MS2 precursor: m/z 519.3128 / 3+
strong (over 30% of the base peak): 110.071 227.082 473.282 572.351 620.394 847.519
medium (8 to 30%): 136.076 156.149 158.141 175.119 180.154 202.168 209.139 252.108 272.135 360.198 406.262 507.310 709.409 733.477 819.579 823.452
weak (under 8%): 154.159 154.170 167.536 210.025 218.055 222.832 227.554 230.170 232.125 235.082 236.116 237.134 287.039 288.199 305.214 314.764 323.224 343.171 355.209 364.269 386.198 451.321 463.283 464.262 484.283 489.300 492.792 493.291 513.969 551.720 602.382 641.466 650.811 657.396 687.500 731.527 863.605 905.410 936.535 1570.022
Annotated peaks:
ion	m/z
immonium H	110.071
y1	175.119
int(HV-28)	209.139
int(HV)	237.134
int(NH)	252.108
y2-17	272.135
whole tag	305.214
y3-17	343.171
y6(2+)	355.209
y3	360.198
b1	406.262
int(LNHV)	464.262
y4	473.282
b6-17(2+)	484.283
b2-18	489.300
b6(2+)	492.792
b6(2+)+i	493.291
b2	507.310
y5	572.351
b3-18	602.382
b3	620.394
y6	709.409
b4	733.477
y7	823.452
b5	847.519
y8	936.535
Match: [+304.2071]-TTLLNHVLANR
ID confidence: 99%
Monoisotopic mass: 1554.9167 Da; Mass error: -0.1 ppm; Share of listed intensity explained: 67%; Measured neutral mass: 1554.917 Da

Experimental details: Digestion protease: trypsin. Instrument | Orbitrap Exploris 480. These are deconvoluted peaks, so an ion of higher charge, the precursor included, can appear at its 1+ m/z.